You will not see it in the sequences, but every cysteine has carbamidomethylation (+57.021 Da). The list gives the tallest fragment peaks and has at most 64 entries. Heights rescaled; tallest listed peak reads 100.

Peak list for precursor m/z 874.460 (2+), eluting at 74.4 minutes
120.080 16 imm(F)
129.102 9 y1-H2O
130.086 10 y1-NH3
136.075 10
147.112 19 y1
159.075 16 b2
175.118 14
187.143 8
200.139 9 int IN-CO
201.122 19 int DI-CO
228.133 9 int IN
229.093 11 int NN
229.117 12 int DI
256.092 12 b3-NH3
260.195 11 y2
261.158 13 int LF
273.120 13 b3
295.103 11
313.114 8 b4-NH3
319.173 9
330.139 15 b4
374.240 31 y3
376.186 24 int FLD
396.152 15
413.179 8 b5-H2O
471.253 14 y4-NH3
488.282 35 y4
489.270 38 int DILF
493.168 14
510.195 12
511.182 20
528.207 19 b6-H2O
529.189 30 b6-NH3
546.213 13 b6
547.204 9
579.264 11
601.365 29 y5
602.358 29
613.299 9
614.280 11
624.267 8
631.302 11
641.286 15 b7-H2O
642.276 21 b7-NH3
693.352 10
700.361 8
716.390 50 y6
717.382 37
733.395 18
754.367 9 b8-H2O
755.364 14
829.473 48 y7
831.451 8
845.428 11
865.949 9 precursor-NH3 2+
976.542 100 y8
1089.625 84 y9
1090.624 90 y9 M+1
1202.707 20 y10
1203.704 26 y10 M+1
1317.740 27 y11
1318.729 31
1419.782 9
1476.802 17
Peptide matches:
1. TGNGTDILFLDINNIK (high)
Mods: none | Elemental formula: C77H126N20O26 | Monoisotopic mass: 1746.9152 Da | Matched intensity: 72% | Cleavages seen: 14 of 15 | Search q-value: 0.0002 | Source protein: Abortive phage infection protein C-terminal domain-containing protein (MMP0481, Q6LZZ2) | Position in protein: 168-183 | Organism: Methanococcus maripaludis | Neutral mass: 1746.905 Da | Stretches of unproven order: T1-G2

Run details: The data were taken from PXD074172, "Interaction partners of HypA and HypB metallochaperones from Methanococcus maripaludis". Material from Methanococcus maripaludis was analysed. Sample conditions: material: Strep-Tactin affinity-purified protein complexes. Enzymatic digestion was performed using trypsin. Measured on Orbitrap Fusion Lumos.